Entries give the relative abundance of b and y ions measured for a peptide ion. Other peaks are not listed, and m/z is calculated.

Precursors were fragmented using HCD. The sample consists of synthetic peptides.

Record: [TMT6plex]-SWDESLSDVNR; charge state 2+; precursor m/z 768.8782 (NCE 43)
175.119 74 y1
289.162 15 y2
317.202 39 b1
388.230 100 y3
503.282 15 b2
590.289 6 y5
618.308 64 b3
703.373 4 y6
747.351 35 b4
790.405 13 y7
834.383 34 b5
919.448 24 y8
947.467 4 b6
1034.499 6 b7
1149.526 11 b8
1220.554 1 y10

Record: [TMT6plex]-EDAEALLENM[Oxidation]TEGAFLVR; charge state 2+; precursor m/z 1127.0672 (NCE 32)
175.119 45 y1
359.213 36 b1
474.240 100 b2
545.277 27 b3
662.398 36 y6
674.319 64 b4
745.357 64 b5
791.441 18 y7
858.441 73 b6
892.489 9 y8
971.525 36 b7
1100.567 27 b8
1153.567 9 y10
1214.610 9 b9

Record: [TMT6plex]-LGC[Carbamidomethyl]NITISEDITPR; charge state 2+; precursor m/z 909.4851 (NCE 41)
175.119 47 y1
272.172 52 y2
343.254 41 b1
373.219 13 y3
400.276 25 b2
486.303 100 y4
560.306 29 b3
601.330 19 y5
674.349 75 b4
730.373 3 y6
787.433 40 b5
817.405 10 y7
888.481 41 b6
930.489 7 y8
1001.565 11 b7
1031.537 12 y9
1088.597 4 b8
1144.621 6 y10
1217.640 3 b9
1258.664 5 y11
1332.667 24 b10
1418.694 3 y12
1475.716 9 y13

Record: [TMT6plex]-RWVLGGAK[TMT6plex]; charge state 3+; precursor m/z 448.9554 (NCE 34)
193.639 10 b1++
224.160 8 y2++
252.671 2 y3++
281.182 3 y4++
286.679 12 b2++
336.213 24 b3++
337.724 3 y5++
376.276 46 y1
386.271 11 b1
392.755 21 b4++
421.266 8 b5++
447.313 19 y2
485.295 7 b7++
504.334 31 y3
561.356 100 y4
572.351 4 b2
671.419 7 b3
674.440 24 y5
773.508 3 y6
784.503 4 b4
898.546 2 b6
959.588 3 y7

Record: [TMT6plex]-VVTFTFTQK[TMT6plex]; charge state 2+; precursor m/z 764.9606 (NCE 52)
329.239 100 b1
376.276 18 y1
428.307 35 b2
504.334 4 y2
529.355 19 b3
605.382 3 y3
676.423 4 b4
777.471 1 b5

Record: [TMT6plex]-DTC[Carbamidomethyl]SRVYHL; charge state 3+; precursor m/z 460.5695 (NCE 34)
132.102 10 y1
269.161 10 y2
345.197 11 b1
425.208 33 b5++
446.245 4 b2
474.742 29 b6++
518.256 3 y8++
531.293 2 y4
556.274 100 b7++
606.275 3 b3
624.803 31 b8++
693.307 1 b4
1111.540 1 b7

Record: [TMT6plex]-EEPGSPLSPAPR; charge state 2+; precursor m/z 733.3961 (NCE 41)
175.119 9 y1
272.172 14 y2
343.209 1 y3
359.213 52 b1
440.262 21 y4
488.255 57 b2
527.294 11 y5
585.308 4 b3
640.378 2 y6
642.330 12 b4
729.362 47 b5
737.430 22 y7
824.462 6 y8
826.414 3 b6
881.484 10 y9
939.498 13 b7
978.537 100 y10
1026.531 14 b8
1107.579 23 y11
1123.583 1 b9
1194.620 4 b10